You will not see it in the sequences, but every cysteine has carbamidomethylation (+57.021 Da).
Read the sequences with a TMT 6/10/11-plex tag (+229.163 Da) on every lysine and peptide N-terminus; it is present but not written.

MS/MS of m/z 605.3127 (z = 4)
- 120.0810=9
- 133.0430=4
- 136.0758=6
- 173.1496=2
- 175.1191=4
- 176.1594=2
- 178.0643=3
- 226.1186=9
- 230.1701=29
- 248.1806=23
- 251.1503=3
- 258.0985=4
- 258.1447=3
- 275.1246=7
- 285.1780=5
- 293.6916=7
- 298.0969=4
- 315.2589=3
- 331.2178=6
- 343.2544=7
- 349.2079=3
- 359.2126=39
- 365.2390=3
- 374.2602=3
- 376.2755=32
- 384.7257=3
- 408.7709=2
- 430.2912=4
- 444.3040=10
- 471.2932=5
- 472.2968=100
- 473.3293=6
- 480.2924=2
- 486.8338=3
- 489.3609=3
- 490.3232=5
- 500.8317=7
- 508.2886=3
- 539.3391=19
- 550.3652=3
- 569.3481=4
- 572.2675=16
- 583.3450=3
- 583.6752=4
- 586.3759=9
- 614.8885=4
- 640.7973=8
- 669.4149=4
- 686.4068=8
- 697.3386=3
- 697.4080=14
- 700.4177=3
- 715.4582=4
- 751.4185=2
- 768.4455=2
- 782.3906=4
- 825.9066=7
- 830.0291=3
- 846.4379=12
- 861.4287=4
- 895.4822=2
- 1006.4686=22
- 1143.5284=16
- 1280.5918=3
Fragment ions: 120.0810 (immonium F) | 133.0430 (immonium C(cam)) | 136.0758 (immonium Y) | 226.1186 (int PQ) | 230.1701 (whole tag) | 251.1503 (int LH) | 258.1447 (int SGL) | 275.1246 (int HH) | 298.0969 (int HC) | 331.2178 (a1) | 359.2126 (b1) | 376.2755 (y1) | 444.3040 (a2) | 472.2968 (b2) | 539.3391 (y2) | 569.3481 (b3) | 572.2675 (y6++) | 640.7973 (y7++) | 669.4149 (a4) | 686.4068 (y3) | 697.3386 (y8++) | 697.4080 (b4) | 751.4185 (b5-NH3) | 768.4455 (b5) | 782.3906 (y10++) | 825.9066 (y11++) | 846.4379 (y4) | 861.4287 (y12++) | 1006.4686 (y5) | 1143.5284 (y6) | 1280.5918 (y7)
Interpretation: ELPQASGLLHHCCFYK
Conf.: probable, 90%
Also possible: n/a
PTMs: only the fixed ones
Elemental formula: C103[13C]8H170N26[15N]2O28S2
Calculated mass: 2417.2390 Da
Error: -7.1 ppm
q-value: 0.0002
Protein match: Amine oxidase [copper-containing] 3 (AOC3, Q16853)
Organism: Homo sapiens
Measured neutral mass: 2417.222 Da

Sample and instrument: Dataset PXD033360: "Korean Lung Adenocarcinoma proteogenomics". This sample is of Homo sapiens origin. Conditions of this sample: material: lung tissue; clinical group: never-smoker lung adenocarcinoma without EGFR or ALK alteration; extract: tryptic peptides, high-pH reversed-phase fraction, global proteome; fraction: 21. Digestion: trypsin. The spectra come from Q Exactive, and fragmentation was by HCD.